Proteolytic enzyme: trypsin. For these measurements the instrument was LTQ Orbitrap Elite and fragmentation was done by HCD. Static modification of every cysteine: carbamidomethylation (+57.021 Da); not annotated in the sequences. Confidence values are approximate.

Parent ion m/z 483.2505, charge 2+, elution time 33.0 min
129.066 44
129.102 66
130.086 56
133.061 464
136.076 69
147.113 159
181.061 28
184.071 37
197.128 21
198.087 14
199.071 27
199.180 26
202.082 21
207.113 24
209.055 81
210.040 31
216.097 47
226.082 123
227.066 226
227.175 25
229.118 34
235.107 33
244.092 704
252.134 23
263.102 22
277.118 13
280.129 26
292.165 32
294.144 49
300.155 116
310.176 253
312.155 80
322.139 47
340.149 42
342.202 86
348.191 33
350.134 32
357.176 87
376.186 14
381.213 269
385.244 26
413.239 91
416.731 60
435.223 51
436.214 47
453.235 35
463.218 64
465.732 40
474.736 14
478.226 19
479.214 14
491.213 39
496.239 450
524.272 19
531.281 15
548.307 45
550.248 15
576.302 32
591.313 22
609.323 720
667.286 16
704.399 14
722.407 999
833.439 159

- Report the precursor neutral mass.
  964.486 Da, where the mass equals 2 times (m/z − 1.00728).

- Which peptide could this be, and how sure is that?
  DQLLDAYK
Probability: 99%

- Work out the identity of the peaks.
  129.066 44 ?
129.102 66 y1-H2O
130.086 56 y1-NH3
133.061 464 ?
136.076 69 Y immonium
147.113 159 y1
181.061 28 ?
184.071 37 ?
197.128 21 ?
198.087 14 ?
199.071 27 ?
199.180 26 internal LL-CO
202.082 21 ?
207.113 24 internal AY-CO
209.055 81 ?
210.040 31 ?
216.097 47 a2
226.082 123 b2-H2O
227.066 226 b2-NH3
227.175 25 internal LL
229.118 34 internal LD
235.107 33 internal AY
244.092 704 b2
252.134 23 ?
263.102 22 ?
277.118 13 ?
280.129 26 ?
292.165 32 y2-H2O
294.144 49 ?
300.155 116 internal LDA
310.176 253 y2
312.155 80 ?
322.139 47 ?
340.149 42 b3-NH3
342.202 86 internal LLD
348.191 33 ?
350.134 32 internal DAY
357.176 87 b3
376.186 14 ?
381.213 269 y3
385.244 26 ?
413.239 91 internal LLDA
416.731 60 y7-H2O^2
435.223 51 ?
436.214 47 ?
453.235 35 b4-NH3
463.218 64 internal LDAY
465.732 40 ?
474.736 14 parent-NH3^2
478.226 19 y4-H2O
479.214 14 y4-NH3
491.213 39 ?
496.239 450 y4
524.272 19 ?
531.281 15 ?
548.307 45 ?
550.248 15 ?
576.302 32 ?
591.313 22 y5-H2O
609.323 720 y5
667.286 16 ?
704.399 14 y6-H2O
722.407 999 y6
833.439 159 y7-NH3